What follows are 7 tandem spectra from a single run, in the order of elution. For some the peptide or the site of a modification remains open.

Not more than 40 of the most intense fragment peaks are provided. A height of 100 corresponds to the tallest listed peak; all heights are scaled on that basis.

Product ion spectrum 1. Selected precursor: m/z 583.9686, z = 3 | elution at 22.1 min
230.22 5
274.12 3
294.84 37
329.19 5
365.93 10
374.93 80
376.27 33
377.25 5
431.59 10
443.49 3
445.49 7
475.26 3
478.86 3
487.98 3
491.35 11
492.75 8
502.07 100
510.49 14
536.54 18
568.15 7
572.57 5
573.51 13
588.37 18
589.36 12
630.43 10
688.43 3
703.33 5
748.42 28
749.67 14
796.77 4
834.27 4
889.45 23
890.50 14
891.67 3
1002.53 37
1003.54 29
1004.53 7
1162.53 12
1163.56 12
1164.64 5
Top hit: (tmt)-VSDGDWIC(cam)PDK(tmt) [0.99]
Precursor mass error: +1.7 ppm
Intensity explained: 76%
Protein match: Zinc finger Ran-binding domain-containing protein 2 (ZRANB2, O95218)
Fragment annotation: {"y3^2 or b4^2": 294.84, "b1": 329.19, "y4^2": 374.93, "y1": 376.27, "y1 isotope": 377.25, "y5^2": 431.59, "b6^2": 445.49, "y2": 491.35, "b7-H2O^2": 492.75, "b7^2": 502.07, "y3 or b4": 588.37, "b9^2": 630.43, "b5": 703.33, "y4": 748.42, "b6": 889.45, "b6 isotope": 890.50, "b7": 1002.53, "b7 isotope": 1003.54, "b8 or y7": 1162.53}

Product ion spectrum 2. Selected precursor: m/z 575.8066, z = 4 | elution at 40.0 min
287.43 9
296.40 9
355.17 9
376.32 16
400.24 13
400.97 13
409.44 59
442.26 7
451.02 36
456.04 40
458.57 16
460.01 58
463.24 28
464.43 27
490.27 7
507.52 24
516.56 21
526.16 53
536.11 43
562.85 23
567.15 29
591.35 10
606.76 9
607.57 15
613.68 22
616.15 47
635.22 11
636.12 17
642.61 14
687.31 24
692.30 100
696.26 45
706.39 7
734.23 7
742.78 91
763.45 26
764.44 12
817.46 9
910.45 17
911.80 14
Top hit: (tmt)-LTDFGFC(cam)AQITPEQSK(tmt) [0.99]
Precursor mass error: +2.1 ppm
Intensity explained: 55%
Fragment annotation: {"y3^2": 296.40, "y1": 376.32, "y5^2": 409.44, "y6^2": 460.01, "y2": 463.24, "y7^2": 516.56, "y3": 591.35, "y9^2": 616.15, "b9^2": 635.22, "b10^2": 692.30, "y10^2": 696.26, "b4": 706.39, "b11^2": 742.78, "b5": 763.45, "b5 isotope": 764.44, "y5": 817.46, "b6": 910.45}

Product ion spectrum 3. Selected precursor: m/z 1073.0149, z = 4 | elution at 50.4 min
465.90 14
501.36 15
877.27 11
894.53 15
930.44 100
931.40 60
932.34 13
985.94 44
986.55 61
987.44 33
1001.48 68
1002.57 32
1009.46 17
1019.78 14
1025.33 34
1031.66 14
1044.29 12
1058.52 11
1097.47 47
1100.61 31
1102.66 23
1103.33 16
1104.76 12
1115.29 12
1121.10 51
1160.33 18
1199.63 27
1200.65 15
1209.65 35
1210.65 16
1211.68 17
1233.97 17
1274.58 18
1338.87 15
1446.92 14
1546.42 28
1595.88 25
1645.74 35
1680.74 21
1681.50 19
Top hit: (tmt)-DAYGNC(cam)VTVC(cam)NMENLDPLGIHTGESIVVAPSQTLNDR [0.60]; or something else [0.40]
Fragment annotation: {"y8^2": 465.90, "y9^2": 501.36, "y8": 930.44, "y8 isotope": 931.40, "b15^2": 985.94, "y9": 1001.48, "y9 isotope": 1002.57, "b7": 1009.46, "y10": 1100.61, "y21^2": 1102.66, "y22^2": 1160.33, "y11": 1199.63, "y11 isotope": 1200.65, "b9": 1209.65, "b9 isotope": 1210.65, "b20^2": 1233.97, "b29^2": 1680.74}

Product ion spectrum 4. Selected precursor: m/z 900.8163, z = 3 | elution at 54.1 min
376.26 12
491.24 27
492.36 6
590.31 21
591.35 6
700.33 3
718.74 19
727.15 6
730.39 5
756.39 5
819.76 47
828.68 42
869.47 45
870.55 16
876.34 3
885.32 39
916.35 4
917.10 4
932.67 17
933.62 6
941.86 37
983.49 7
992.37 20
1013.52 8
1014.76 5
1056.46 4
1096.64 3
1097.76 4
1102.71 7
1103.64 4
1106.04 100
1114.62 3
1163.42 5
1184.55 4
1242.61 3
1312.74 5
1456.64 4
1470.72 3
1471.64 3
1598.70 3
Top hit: (tmt)-YSEFLPSMQSAQGLITQVDK(tmt) [0.99]
Precursor mass error: +0.9 ppm
Intensity explained: 88%
Protein match: Centromere/kinetochore protein zw10 homolog (ZW10, O43264)
Fragment annotation: {"y1": 376.26, "y2": 491.24, "y2 isotope": 492.36, "y3": 590.31, "y4": 718.74, "b4": 756.39, "y5 or b13-H2O^2": 819.76, "b13^2": 828.68, "b5": 869.47, "b5 isotope": 870.55, "b14^2": 885.32, "y6": 932.67, "y6 isotope": 933.62, "b15^2": 941.86, "b16^2": 992.37, "b18-H2O^2": 1096.64, "y8": 1102.71, "y8 isotope": 1103.64, "b18^2": 1106.04, "b19^2": 1163.42, "b8": 1184.55, "b9": 1312.74, "b11": 1470.72, "b11 isotope": 1471.64, "b12": 1598.70}

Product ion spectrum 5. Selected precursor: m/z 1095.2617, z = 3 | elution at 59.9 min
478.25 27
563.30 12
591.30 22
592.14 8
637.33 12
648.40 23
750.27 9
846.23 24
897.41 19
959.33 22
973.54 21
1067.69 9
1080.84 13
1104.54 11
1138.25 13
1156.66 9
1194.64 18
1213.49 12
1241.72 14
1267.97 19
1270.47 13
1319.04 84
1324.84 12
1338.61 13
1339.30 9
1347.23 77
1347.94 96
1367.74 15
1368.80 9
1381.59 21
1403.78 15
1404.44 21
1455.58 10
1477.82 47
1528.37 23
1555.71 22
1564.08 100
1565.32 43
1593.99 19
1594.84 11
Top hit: (tmt)-TFIGPGGNMPGYLRPETAQGIFLNFK(tmt) [0.99]
Precursor mass error: +0.1 ppm
Intensity explained: 53%
Protein match: Glycine--tRNA ligase (GARS1, P41250)
Fragment annotation: {"b2": 478.25, "a3": 563.30, "b3": 591.30, "b3 isotope": 592.14, "y3": 637.33, "b4": 648.40, "b14^2": 846.23, "y5": 897.41, "b16^2": 959.33, "b8": 973.54, "y7": 1067.69, "b9": 1104.54, "y19^2": 1213.49, "y20^2": 1241.72, "b22^2": 1267.97, "y21^2": 1270.47, "y22^2": 1319.04, "y23^2": 1347.23, "y10": 1367.74, "y10 isotope": 1368.80, "b24^2": 1381.59, "y24^2": 1403.78, "y12": 1593.99, "y12 isotope": 1594.84}

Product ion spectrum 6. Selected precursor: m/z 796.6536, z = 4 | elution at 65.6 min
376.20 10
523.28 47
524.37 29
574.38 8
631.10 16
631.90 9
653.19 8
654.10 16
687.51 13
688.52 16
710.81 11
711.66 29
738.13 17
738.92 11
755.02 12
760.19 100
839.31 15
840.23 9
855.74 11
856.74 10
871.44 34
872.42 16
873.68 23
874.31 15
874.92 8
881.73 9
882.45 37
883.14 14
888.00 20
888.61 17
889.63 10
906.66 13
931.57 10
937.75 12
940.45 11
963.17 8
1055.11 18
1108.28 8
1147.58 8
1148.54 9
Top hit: (tmt)-QNQDAFDVIITDSSDPMGPAESLFK(tmt) [0.90]
Precursor mass error: +0.2 ppm
Intensity explained: 24%
Protein match: Spermidine synthase (SRM, P19623)
Fragment annotation: {"y1": 376.20, "y2": 523.28, "b8^2": 574.38, "b13^2": 839.31, "y14^2": 855.74, "b14-H2O^2": 873.68, "b14^2": 882.45, "b15^2": 940.45, "b8": 1147.58}

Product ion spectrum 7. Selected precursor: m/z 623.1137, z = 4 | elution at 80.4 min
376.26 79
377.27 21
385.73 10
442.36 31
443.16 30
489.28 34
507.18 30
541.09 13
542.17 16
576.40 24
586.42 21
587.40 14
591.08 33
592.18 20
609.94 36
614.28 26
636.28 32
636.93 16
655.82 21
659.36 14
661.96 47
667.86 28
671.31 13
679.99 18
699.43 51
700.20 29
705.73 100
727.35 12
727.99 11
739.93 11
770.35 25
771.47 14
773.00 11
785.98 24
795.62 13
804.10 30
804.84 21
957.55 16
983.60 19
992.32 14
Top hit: (tmt)-LQAEVLEC(cam)VSLVELTSLK(tmt) [0.99]
Precursor mass error: +1.2 ppm
Intensity explained: 40%
Protein match: Adenine phosphoribosyltransferase (APRT, P07741)
Fragment annotation: {"y1": 376.26, "y1 isotope": 377.27, "y2": 489.28, "b3": 542.17, "y3": 576.40, "y9^2": 609.94, "b9^2": 636.28, "y10^2 or y4-H2O": 659.36, "b4": 671.31, "b10^2": 679.99, "b11-H2O^2": 727.35, "b5": 770.35, "b5 isotope": 771.47, "b12^2": 785.98, "y12^2": 804.10, "b15^2": 957.55}

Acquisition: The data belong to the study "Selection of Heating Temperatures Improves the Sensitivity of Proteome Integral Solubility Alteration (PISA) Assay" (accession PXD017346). Organism of origin: Homo sapiens. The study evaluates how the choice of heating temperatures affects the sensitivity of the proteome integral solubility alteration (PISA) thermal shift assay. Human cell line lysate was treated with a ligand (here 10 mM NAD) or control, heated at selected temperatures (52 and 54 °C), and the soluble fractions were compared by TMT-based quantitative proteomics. Lysates reduced (TCEP), alkylated (iodoacetamide), SP3 on-bead Lys-C/trypsin digestion, TMT labelling, pooling, high-pH reversed-phase fractionation into 24 fractions; LC-MS/MS with FAIMS on Orbitrap Fusion. Sample conditions: material: cell line lysate. Protein cleavage by trypsin. Note that the data were acquired on Orbitrap Fusion with CID fragmentation. Fragment m/z values are accurate only to about 0.5.